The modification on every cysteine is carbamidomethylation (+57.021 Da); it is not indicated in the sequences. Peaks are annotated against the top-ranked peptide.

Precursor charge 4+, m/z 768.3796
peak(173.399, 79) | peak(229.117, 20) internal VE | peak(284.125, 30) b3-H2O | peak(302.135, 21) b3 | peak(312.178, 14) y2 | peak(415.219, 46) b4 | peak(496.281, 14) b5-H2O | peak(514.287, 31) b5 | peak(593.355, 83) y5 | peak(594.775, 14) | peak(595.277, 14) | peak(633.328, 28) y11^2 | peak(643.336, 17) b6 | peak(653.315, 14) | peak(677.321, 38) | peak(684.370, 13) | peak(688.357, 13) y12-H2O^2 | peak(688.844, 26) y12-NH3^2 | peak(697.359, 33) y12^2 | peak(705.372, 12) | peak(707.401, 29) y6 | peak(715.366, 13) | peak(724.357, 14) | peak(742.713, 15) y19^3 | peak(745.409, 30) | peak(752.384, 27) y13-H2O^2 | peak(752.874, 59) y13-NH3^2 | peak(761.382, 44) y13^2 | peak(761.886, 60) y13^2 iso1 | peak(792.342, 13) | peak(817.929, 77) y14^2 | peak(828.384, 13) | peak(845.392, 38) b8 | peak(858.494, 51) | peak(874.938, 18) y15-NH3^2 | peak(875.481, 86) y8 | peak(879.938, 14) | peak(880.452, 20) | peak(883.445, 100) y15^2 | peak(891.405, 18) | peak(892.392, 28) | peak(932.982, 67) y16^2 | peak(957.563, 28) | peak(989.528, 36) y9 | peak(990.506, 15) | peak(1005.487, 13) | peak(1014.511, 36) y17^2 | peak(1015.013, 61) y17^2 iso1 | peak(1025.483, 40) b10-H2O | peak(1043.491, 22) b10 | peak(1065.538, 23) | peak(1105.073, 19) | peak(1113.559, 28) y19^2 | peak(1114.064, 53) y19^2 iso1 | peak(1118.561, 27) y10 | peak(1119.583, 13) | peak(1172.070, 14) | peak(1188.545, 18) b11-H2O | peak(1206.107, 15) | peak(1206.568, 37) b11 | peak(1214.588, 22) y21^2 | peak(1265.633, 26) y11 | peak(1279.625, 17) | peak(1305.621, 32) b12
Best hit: ATELVESDPTYVMLQQFENPANPAIHR
Reliability: 99%
Other contenders: none
Modifications: none
Molecular formula: C135H208N36O44S
Calculated monoisotopic mass: 3069.4866 Da
Matched intensity: 72%
Protein's organism: Ferrimicrobium acidiphilum
Precursor neutral mass: 3069.489 Da

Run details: The biological source of the sample is Ferrimicrobium acidiphilum DSM 19497. Recorded for this sample: run type: fraction series; strain: DSM 19497; material: cells; fraction: basic reverse phase fraction 11. Enzyme used for proteolysis: trypsin. Spectra were recorded on Orbitrap Fusion using HCD fragmentation.